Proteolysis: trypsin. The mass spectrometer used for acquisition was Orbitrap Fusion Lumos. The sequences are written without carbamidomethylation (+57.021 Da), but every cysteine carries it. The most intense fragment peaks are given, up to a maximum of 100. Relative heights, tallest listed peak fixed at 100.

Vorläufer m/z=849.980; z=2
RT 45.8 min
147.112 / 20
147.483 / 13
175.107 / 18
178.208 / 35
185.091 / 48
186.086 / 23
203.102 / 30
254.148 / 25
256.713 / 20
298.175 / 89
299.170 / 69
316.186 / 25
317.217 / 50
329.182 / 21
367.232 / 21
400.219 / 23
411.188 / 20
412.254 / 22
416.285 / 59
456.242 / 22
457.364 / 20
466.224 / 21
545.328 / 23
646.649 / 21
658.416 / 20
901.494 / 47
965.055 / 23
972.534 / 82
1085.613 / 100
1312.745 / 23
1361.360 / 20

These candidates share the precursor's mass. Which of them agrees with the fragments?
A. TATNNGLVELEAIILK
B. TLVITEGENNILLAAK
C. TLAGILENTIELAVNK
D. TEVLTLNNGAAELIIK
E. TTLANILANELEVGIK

Candidate E: TTLANILANELEVGIK. Matches (b and y ions) = 1 for A, 1 for B, 1 for C, 1 for D and 11 for E.

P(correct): 0.99
Peak annotations:
y1	147.11
y3	317.22
y4	416.29
y5	545.33
y6	658.42
y8	901.49
y9	972.53
y10	1085.61
y12	1312.75
b2	203.10
b3	316.19
b2-H2O	185.09
b3-H2O	298.18
a2	175.11
internal AN	186.09
internal LAN	299.17
internal TLAN	400.22
internal LANI	412.25